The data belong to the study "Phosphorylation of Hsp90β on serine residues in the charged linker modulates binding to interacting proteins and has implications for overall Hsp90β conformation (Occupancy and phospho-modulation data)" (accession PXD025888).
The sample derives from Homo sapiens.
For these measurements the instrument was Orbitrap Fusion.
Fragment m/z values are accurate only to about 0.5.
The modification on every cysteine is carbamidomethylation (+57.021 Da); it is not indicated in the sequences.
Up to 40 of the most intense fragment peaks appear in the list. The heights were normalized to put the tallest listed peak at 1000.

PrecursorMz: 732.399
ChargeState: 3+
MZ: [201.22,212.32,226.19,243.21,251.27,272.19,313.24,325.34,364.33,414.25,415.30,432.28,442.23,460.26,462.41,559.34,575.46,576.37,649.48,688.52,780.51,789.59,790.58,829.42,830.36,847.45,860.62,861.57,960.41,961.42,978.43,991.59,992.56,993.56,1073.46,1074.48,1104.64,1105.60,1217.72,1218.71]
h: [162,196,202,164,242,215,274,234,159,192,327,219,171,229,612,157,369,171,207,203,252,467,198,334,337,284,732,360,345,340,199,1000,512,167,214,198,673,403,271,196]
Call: QNSFVAEAMLLMATILHLGK[Label:13C(6)15N(2)]
Assignment confidence: 99%
Modifications: a heavy SILAC label on K20; Formula: C92[13C]6H163N23[15N]2O27S2; Bonds covered: 12 of 19; Protein: Coatomer subunit beta (COPB1, P53618); Species: Homo sapiens; Observed mass: 2194.175 Da; Residues whose order the peaks leave open: Q1-N2, S3-A8, G19-K20
Labelled peaks:
991.59: y9
860.62: y8
1104.64: y10
462.41: y4
789.59: y7
1105.60: y10 M+1
575.46: y5
861.57: y8 M+1
960.41: b9-H2O
829.42: b8-H2O
847.45: b8
313.24: b3-NH3
1217.72: y11
325.34: y3
460.26: b4-NH3
688.52: y6
226.19: b2-NH3
978.43: b9
790.58: y7 M+1
212.32: y2
1218.71: y11 M+1
243.21: b2
559.34: b5-NH3